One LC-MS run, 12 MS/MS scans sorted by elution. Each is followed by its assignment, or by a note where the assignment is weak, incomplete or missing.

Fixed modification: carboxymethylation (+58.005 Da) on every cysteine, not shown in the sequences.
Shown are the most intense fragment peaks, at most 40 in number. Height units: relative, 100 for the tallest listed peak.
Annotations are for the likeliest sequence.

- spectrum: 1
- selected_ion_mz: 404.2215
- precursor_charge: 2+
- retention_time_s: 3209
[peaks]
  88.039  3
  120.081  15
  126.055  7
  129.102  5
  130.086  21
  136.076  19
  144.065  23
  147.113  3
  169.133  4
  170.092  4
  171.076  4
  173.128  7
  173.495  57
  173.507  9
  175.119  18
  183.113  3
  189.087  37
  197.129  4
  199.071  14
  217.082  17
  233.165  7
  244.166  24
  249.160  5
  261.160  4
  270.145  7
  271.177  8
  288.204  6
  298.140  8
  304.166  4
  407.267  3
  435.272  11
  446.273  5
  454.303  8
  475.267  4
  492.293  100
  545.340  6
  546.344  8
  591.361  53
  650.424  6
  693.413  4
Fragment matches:
ion	m/z
y_1	175.119
y_2	288.204
y_3	435.272
y_4	492.293
y_5	591.361
b_2	217.082
y_2-NH3	271.177
y_4-NH3	475.267
b_2-H2O	199.071
b_3-H2O	298.140
a_1	88.039
a_2	189.087
int. FL-CO	233.165
int. FL	261.160
int. VGF	304.166
immonium F	120.081
Possible identities: {"DTVGFLR": "99%"}
Modified residues: none; Chemical formula: C36H58N10O11; Bond coverage: 5 of 6

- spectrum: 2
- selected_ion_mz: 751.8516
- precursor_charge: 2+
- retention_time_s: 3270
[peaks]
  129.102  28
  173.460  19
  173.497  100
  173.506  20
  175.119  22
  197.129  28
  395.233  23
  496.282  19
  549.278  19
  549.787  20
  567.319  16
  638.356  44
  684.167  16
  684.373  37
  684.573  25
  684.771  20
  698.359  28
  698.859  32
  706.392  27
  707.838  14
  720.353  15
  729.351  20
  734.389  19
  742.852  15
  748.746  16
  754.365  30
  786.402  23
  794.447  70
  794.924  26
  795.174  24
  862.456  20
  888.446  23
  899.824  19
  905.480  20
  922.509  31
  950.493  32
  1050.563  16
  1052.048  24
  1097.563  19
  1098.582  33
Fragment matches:
ion	m/z
y_3	395.233
y_4	496.282
y_5	567.319
y_6	638.356
y_8	794.447
y_9	922.509
y_10	1050.563
y_1-H2O	129.102
y_9-NH3	905.480
parent-H2O²⁺	742.852
Possible identities: {"FGSCQQGVAATFTK": "99%"}
Modified residues: only the fixed ones; Chemical formula: C65H99N17O22S; Bond coverage: 7 of 13

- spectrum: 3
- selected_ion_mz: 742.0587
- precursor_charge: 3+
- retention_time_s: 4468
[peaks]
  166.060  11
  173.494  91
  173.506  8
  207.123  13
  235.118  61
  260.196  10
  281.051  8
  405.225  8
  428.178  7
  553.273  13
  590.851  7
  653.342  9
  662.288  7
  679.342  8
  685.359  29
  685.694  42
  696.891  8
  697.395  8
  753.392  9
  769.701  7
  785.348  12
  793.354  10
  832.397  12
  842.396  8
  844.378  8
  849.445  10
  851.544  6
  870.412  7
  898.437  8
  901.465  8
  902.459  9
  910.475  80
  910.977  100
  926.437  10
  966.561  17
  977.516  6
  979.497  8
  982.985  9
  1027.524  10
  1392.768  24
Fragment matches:
ion	m/z
y_2	260.196
y_7	851.544
y_8	966.561
y_10²⁺	590.851
y_12	1392.768
y_12²⁺	696.891
y_16²⁺	910.475
y_18²⁺	1027.524
y_18³⁺	685.359
b_4	405.225
b_8	832.397
b_17²⁺	926.437
b_18²⁺	982.985
y_16-H2O²⁺	901.465
int. PDSQ	428.178
int. PHPDSQ	662.288
y_18³⁺ iso1	685.694
y_12²⁺ iso1	697.395
y_16²⁺ iso1	910.977
Possible identities: {"AVPHPDSQPDTIDHDLLLLK": "90%"}
Modified residues: none; Chemical formula: C99H158N26O32; Bond coverage: 8 of 19

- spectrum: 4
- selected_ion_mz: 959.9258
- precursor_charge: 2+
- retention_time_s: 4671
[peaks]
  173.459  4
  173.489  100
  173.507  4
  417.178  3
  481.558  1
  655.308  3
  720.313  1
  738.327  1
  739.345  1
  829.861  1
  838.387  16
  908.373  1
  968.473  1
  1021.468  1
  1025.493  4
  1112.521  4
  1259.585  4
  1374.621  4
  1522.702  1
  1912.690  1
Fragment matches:
ion	m/z
y_6	655.308
y_9	968.473
y_10	1025.493
y_11	1112.521
y_12	1259.585
y_13	1374.621
y_16²⁺	838.387
int. PGFD	417.178
Possible identities: {"ENPGFDFSGAEISGNYSK": "90%"}
Modified residues: none; Chemical formula: C84H119N21O31; Bond coverage: 7 of 17

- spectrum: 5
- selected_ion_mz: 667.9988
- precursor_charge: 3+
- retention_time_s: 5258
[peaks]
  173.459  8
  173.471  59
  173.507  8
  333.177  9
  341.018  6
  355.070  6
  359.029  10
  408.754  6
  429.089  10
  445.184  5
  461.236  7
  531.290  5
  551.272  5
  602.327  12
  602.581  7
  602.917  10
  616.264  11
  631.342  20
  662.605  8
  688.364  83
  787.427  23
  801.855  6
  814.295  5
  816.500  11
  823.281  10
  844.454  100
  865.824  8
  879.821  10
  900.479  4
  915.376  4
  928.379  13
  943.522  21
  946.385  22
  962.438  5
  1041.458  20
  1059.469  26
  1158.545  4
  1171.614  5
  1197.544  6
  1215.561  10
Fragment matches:
ion	m/z
y_3	333.177
y_4	461.236
y_6	631.342
y_7	688.364
y_8	787.427
y_9	844.454
y_10	943.522
b_5	445.184
b_12	946.385
b_13	1059.469
b_14	1158.545
b_15	1215.561
b_12-H2O	928.379
b_13-H2O	1041.458
b_15-H2O	1197.544
Possible identities: {"GGSGWGAGMAGGLVGVGGIQGEK": "90%"}
Modified residues: none; Chemical formula: C85H136N26O28S; Bond coverage: 9 of 22

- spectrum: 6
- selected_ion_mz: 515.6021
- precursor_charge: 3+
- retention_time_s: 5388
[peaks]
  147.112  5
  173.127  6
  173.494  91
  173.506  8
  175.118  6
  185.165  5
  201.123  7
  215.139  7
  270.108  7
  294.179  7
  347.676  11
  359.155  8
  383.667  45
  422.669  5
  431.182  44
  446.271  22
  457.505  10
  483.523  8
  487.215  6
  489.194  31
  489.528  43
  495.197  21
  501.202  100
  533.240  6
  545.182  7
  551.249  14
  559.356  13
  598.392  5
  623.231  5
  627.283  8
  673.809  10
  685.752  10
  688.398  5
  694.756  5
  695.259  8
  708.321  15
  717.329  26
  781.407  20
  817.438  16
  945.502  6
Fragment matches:
ion	m/z
y_1	175.118
y_4	446.271
y_5	559.356
y_6	688.398
y_7	817.438
y_8	945.502
b_4	359.155
b_5	487.215
b_3-H2O	270.108
Possible identities: {"DTAAQIQEELGTLR": "90%"}
Modified residues: none; Chemical formula: C64H109N19O25; Bond coverage: 8 of 13

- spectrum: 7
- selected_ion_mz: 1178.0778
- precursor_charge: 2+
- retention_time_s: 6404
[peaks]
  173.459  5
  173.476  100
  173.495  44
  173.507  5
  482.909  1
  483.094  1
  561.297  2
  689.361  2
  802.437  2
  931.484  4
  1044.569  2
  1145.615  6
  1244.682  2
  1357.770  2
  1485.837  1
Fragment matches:
ion	m/z
y_5	561.297
y_6	689.361
y_7	802.437
y_8	931.484
y_9	1044.569
y_10	1145.615
y_11	1244.682
y_12	1357.770
y_13	1485.837
Possible identities: {"TTFGGSCSAQLVTLELQGESLR": "90%"}
Modified residues: only the fixed ones; Chemical formula: C99H163N27O37S; Bond coverage: 9 of 21

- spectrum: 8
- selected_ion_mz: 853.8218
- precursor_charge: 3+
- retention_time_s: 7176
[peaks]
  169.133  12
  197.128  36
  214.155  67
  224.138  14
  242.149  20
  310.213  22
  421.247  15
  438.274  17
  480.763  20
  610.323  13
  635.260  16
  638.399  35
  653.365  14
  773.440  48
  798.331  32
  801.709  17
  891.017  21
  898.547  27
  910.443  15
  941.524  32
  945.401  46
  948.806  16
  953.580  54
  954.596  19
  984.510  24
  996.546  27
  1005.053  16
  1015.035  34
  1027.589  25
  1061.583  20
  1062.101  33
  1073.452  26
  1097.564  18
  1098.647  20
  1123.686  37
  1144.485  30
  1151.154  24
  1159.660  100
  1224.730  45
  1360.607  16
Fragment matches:
ion	m/z
y_6	638.399
y_9	953.580
y_11	1123.686
y_12	1224.730
y_20²⁺	1005.053
y_23²⁺	1159.660
y_23³⁺	773.440
b_2	242.149
b_4	438.274
y_20-NH3²⁺	996.546
y_23-NH3²⁺	1151.154
b_2-H2O	224.138
b_4-NH3	421.247
a_2	214.155
int. PV-CO	169.133
int. PV	197.128
int. IPV	310.213
int. PVLQTN	653.365
Possible identities: {"QIPVLQTNSGPSLTGLTTIAAHLVK": "90%"}
Modified residues: none; Chemical formula: C114H195N31O35; Bond coverage: 7 of 24

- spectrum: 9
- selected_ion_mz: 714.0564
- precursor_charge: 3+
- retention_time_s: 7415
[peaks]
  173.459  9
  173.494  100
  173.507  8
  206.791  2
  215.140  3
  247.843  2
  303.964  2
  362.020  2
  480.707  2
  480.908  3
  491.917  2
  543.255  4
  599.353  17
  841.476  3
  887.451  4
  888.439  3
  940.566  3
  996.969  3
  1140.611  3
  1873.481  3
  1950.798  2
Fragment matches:
ion	m/z
y_5	599.353
y_7	841.476
y_10	1140.611
b_8	887.451
a_2	215.140
Possible identities: {"EIVDPLYGIAEVEIPNIQK": "60%", "another sequence or form": "40%"}

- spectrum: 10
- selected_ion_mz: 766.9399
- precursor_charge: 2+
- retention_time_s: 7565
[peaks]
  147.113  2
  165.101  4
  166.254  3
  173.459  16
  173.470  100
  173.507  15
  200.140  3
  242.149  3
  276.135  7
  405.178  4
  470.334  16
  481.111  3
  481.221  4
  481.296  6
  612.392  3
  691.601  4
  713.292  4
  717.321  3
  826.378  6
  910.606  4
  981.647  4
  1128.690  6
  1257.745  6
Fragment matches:
ion	m/z
y_1	147.113
y_4	470.334
y_8	910.606
y_9	981.647
y_10	1128.690
y_11	1257.745
b_2	276.135
b_3	405.178
Possible identities: {"FQEFADIVIPLIK": "99%"}
Modified residues: none; Chemical formula: C75H117N15O19; Bond coverage: 6 of 12

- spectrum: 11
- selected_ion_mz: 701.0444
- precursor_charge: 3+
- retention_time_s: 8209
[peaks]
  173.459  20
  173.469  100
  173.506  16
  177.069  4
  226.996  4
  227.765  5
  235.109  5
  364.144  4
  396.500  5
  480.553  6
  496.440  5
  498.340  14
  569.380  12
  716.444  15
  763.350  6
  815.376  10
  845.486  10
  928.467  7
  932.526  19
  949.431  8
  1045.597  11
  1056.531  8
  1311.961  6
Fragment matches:
ion	m/z
y_4	498.340
y_5	569.380
y_6	716.444
y_7	845.486
y_8	932.526
y_9	1045.597
b_7	815.376
b_8	928.467
b_9	1056.531
Possible identities: {"DKVEDDILQLSEFAPLLR": "90%"}
Modified residues: none; Chemical formula: C94H153N23O31; Bond coverage: 8 of 17

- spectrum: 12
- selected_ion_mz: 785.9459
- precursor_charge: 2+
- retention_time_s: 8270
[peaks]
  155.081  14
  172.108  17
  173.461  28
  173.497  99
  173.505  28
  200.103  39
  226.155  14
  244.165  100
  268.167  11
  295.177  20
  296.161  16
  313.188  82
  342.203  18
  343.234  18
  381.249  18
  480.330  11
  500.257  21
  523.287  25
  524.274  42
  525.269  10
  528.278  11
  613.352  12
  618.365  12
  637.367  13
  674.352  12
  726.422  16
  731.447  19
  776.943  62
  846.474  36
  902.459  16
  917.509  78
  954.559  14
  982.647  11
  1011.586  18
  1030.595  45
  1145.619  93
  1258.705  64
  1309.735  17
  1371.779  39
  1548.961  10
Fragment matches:
ion	m/z
y_2	244.165
y_3	343.234
y_5	618.365
y_6	731.447
y_7	846.474
y_8	917.509
y_9	1030.595
y_10	1145.619
y_11	1258.705
y_12	1371.779
b_2	200.103
b_3	313.188
y_2-H2O	226.155
b_3-H2O	295.177
b_3-NH3	296.161
b_5-H2O	523.287
b_5-NH3	524.274
a_2	172.108
parent-H2O²⁺	776.943
int. LLD	342.203
Possible identities: {"QALLDLADLFQVPK": "99%"}
Modified residues: none; Chemical formula: C73H119N17O21; Bond coverage: 10 of 13

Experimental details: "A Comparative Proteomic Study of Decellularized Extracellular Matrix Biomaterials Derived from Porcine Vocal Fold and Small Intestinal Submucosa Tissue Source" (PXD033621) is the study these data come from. The biological material was derived from Sus scrofa. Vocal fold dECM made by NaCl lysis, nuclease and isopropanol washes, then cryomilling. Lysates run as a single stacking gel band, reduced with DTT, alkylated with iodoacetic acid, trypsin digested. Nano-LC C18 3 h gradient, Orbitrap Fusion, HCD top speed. The sample: material: vocal fold; treatment: decellularized. enzyme=trypsin. The data come from Orbitrap Fusion.